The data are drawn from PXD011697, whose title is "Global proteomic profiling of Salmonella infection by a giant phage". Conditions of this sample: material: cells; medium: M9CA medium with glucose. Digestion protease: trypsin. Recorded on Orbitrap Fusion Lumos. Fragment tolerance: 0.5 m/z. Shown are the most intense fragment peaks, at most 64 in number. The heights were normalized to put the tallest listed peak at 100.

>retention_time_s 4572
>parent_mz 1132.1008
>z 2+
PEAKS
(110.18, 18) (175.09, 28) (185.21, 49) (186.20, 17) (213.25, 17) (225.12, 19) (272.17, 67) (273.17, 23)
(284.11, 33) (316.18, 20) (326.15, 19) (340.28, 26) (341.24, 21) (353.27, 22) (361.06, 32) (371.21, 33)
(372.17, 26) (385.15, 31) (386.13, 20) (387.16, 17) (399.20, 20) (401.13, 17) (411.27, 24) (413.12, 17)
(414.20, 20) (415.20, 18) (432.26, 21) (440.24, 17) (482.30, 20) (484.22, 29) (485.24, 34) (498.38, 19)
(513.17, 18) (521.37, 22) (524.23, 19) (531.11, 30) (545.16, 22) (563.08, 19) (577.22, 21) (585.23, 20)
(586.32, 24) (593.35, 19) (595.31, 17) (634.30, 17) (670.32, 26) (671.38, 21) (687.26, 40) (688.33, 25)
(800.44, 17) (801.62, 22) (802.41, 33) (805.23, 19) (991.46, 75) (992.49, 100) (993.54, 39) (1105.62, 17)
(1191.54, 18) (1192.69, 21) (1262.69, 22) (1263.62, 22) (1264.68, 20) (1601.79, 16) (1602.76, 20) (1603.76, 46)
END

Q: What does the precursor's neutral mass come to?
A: Applying (m/z − 1.00728) × 2 yields 2262.187 Da.

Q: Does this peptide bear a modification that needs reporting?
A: Yes, the following: carbamidomethylation on C4.

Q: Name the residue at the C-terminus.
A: Arginine, R.

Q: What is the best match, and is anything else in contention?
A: LAVC[+57.0215]SMPLEASLPSHSVIVPR, firm, 99%

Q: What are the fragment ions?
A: imm H (110.18) | y1 (175.09) | b2 (185.21) | y2 (272.17) | b3 (284.11) | y3-H2O (353.27) | y3 (371.21) | y4 (484.22) | b5-H2O (513.17) | b5 (531.11) | a6 (634.30) | y6 (670.32) | y15++ (801.62) | y9 (991.46) | y11 (1191.54) | y12 (1262.69) | y12 iso1 (1263.62) | y15 (1601.79) | y15 iso1 (1602.76)

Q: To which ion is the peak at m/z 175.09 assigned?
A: The peak at m/z 175.09 is the ion y1, which here means the last residue (R), charge 1+.

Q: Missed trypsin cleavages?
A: No missed cleavages.

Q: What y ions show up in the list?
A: y1, y2, y3, y4, y6, y9, y11, y12 and y15.

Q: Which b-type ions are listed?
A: b2, b3 and b5.